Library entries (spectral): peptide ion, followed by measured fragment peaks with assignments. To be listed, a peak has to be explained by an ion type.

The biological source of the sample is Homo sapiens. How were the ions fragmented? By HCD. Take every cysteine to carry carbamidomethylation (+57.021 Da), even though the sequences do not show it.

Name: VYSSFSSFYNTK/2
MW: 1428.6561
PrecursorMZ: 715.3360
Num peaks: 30
120.081 17 imm F
129.102 18 y1-18
130.086 4 y1-17
136.076 100 imm Y
147.113 8 y1
207.113 7 internal SF-28
223.107 5 internal YS-28
233.092 4 internal YS-18
235.108 6 internal SF
235.144 88 a2
248.160 10 y2
251.102 5 internal YS
263.139 32 b2
278.113 4 internal YN
304.129 16 internal SSF-18
322.139 9 internal SSF
332.159 6 b3-18
344.193 5 y3-18
345.176 10 y3-17
350.170 5 b3
362.204 24 y3
525.266 21 y4
672.333 12 y5
759.367 16 y6
846.398 29 y7
993.462 9 y8
1080.501 12 y9
1149.523 6 y10-18
1167.533 24 y10
1330.604 6 y11
Confidence in the match: firm, 99%

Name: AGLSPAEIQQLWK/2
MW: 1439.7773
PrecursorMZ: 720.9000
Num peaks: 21
129.103 17 y1-18
147.113 10 y1
169.097 11 internal PA
201.123 19 internal LS
242.150 31 b3
258.145 10 internal GLS
298.141 11 internal PAE
311.172 17 b4-18
329.183 35 b4
333.192 17 y2
556.809 70 y9^2+
574.337 10 y4
600.324 18 y10^2+
667.346 11 internal PAEIQQ
702.398 19 y5
712.390 10 precursor-17^2+
815.479 20 y6
944.522 25 y7
1015.557 19 y8
1112.614 100 y9
1199.636 23 y10
Confidence in the match: firm, 99%